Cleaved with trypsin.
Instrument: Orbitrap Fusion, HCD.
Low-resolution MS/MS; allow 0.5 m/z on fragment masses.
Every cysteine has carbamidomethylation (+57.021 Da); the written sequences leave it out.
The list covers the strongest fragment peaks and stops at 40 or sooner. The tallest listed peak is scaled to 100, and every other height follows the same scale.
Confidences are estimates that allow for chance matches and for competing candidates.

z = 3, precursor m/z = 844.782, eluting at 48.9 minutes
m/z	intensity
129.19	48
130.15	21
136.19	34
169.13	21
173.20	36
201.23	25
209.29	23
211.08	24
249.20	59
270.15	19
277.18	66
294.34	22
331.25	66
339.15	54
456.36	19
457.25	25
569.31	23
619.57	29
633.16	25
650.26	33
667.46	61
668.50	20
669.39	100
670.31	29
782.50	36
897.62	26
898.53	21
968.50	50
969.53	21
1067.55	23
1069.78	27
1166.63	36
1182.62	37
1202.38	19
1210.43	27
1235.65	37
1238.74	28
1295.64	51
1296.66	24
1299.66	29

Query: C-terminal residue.
Lysine [K].

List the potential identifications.
ISDDLWTHVVEPATADLPLKPSK
Posterior probability: 0.99

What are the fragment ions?
331.25 -> y3 +PSK | 669.39 -> y6 +PLK | 782.50 -> y7 +L | 897.62 -> y8 +D | 1069.78 -> y10 +TA | 619.57 -> y12++ +PA | 456.36 -> y13+++ +E | 1210.43 -> y22++ | 201.23 -> b2 +IS | 968.50 -> b8 | 1067.55 -> b9 +V | 1295.64 -> b11 +VE | 129.19 -> y1-H2O | 173.20 -> a2 | 1166.63 -> b10 or y21++ | 670.31 -> y6 iso1 | 969.53 -> b8 iso1 | 1296.66 -> b11 iso1

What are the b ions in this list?
b2, b8, b9 and b11.

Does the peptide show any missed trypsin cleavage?
No missed sites.

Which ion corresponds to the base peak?
The ion y6 accounts for m/z 669.39: the last 6 residues (PLKPSK), charge 1+.

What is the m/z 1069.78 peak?
At m/z 1069.78: y10, corresponding to the last 10 residues (TADLPLKPSK), charge 1+.